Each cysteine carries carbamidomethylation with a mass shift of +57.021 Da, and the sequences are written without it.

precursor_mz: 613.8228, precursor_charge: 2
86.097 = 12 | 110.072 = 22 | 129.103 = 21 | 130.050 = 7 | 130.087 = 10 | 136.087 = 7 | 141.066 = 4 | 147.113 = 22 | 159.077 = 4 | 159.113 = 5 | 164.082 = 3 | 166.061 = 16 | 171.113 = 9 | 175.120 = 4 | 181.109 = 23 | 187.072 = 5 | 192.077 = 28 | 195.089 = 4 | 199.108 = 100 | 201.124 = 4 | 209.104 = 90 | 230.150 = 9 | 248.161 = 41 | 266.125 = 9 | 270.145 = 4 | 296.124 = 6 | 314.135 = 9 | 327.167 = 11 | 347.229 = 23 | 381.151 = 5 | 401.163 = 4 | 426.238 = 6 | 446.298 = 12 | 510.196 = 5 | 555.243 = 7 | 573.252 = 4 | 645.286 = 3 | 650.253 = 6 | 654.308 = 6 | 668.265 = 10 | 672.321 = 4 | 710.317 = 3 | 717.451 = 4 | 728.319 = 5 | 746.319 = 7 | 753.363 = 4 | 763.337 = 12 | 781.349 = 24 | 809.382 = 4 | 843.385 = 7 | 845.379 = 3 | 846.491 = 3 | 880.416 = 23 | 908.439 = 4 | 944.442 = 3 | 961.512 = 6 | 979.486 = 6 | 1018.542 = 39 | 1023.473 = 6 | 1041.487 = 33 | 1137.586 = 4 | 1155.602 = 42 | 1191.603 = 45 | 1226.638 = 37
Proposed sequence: AHGDEGTIVVTK
Conf.: 99%
Formula: C52H87N15O19
Mass error: +0.6 ppm
Intensity explained: 59%
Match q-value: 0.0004
Protein's organism: Sordaria macrospora
Fragment assignments:
86.097 = 12 immonium L/I | 110.072 = 22 immonium H | 129.103 = 21 y1-H2O | 130.050 = 7 unknown | 130.087 = 10 y1-NH3 | 136.087 = 7 unknown | 141.066 = 4 internal-GT-H2O | 147.113 = 22 y1 | 159.077 = 4 internal-GT | 159.113 = 5 unknown | 164.082 = 3 unknown | 166.061 = 16 unknown | 171.113 = 9 unknown | 175.120 = 4 unknown | 181.109 = 23 a2 | 187.072 = 5 internal-EG | 192.077 = 28 unknown | 195.089 = 4 internal-HG | 199.108 = 100 unknown | 201.124 = 4 internal-VT | 209.104 = 90 b2 | 230.150 = 9 y2-H2O | 248.161 = 41 y2 | 266.125 = 9 b3 | 270.145 = 4 unknown | 296.124 = 6 unknown | 314.135 = 9 unknown | 327.167 = 11 unknown | 347.229 = 23 y3 | 381.151 = 5 b4 | 401.163 = 4 unknown | 426.238 = 6 unknown | 446.298 = 12 y4 | 510.196 = 5 b5 | 555.243 = 7 unknown | 573.252 = 4 unknown | 645.286 = 3 unknown | 650.253 = 6 b7-H2O | 654.308 = 6 unknown | 668.265 = 10 b7 | 672.321 = 4 unknown | 710.317 = 3 unknown | 717.451 = 4 y7 | 728.319 = 5 unknown | 746.319 = 7 unknown | 753.363 = 4 unknown | 763.337 = 12 b8-H2O | 781.349 = 24 b8 | 809.382 = 4 unknown | 843.385 = 7 unknown | 845.379 = 3 unknown | 846.491 = 3 y8 | 880.416 = 23 b9 | 908.439 = 4 unknown | 944.442 = 3 unknown | 961.512 = 6 unknown | 979.486 = 6 b10 | 1018.542 = 39 y10 | 1023.473 = 6 unknown | 1041.487 = 33 unknown | 1137.586 = 4 y11-H2O | 1155.602 = 42 y11 | 1191.603 = 45 unknown | 1226.638 = 37 prec

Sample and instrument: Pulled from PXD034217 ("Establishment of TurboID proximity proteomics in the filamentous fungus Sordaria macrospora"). The biological source of the sample is Sordaria macrospora. The study establishes TurboID-based proximity labeling (BioID) in the filamentous fungus Sordaria macrospora, using the STRIPAK complex interactor SCI1 as bait. Four biological replicates of a deletion strain complemented with SCI1-TurboID and four of a control strain expressing free TurboID were biotin-boosted, and biotinylated proteins were affinity-enriched and quantified label-free. Experimental condition: material: mycelium; medium: Sordaria Westergaard's medium with 50 nM biotin and 40 mg/L arginine; time: 4 days growth; treatment: biotin boost 10 µM, 30 min; extract: biotin affinity purification (Strep-Tactin). The digestion used trypsin. MS used: Q Exactive HF. Fragment m/z values are singly charged equivalents where a charge could be assigned, and as recorded otherwise.